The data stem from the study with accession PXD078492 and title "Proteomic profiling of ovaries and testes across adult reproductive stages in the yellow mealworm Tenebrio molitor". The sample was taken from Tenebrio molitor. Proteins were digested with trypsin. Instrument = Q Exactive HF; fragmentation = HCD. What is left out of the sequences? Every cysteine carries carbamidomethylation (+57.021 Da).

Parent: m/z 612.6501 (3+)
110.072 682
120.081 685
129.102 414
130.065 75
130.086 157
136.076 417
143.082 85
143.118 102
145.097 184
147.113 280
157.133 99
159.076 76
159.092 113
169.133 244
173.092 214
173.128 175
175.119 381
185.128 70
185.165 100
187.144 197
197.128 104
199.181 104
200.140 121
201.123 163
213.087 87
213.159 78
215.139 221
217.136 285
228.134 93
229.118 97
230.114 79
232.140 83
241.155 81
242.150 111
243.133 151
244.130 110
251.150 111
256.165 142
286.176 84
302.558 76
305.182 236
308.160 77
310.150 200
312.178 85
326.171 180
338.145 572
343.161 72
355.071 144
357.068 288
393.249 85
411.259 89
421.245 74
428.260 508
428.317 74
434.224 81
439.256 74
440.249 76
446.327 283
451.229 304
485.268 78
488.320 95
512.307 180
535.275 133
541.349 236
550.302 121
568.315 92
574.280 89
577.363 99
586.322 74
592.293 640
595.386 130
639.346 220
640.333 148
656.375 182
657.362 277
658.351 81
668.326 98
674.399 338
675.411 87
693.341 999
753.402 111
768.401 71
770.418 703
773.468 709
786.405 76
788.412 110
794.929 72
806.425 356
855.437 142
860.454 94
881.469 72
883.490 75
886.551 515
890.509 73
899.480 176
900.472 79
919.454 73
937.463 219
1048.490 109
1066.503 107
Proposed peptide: TAIQTAAIEMLTGTESAK (confidence 0.99)
Calculated monoisotopic mass: 1834.9346 Da
Error: -3.4 ppm
Matched intensity: 32%
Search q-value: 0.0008
Protein's organism: Tenebrio molitor
Neutral mass: 1834.928 Da
Annotated peaks: y1 = 147.11, y3 = 305.18, y4 = 434.22, y5 = 535.28, y6 = 592.29, y7 = 693.34, y8 = 806.43, y9 = 937.46, y10 = 1066.50, b2 = 173.09, b3 = 286.18, b6 = 586.32, b7 = 657.36, b9 = 899.48, y1-H2O = 129.10, y1-NH3 = 130.09, y2-H2O = 200.14, y2-NH3 = 201.12, y6-H2O = 574.28, y8-H2O = 788.41, y9-H2O = 919.45, y10-H2O = 1048.49, b7-H2O = 639.35, b7-NH3 = 640.33, b9-H2O = 881.47, a2 = 145.10, int TAA = 244.13, int AAI = 256.17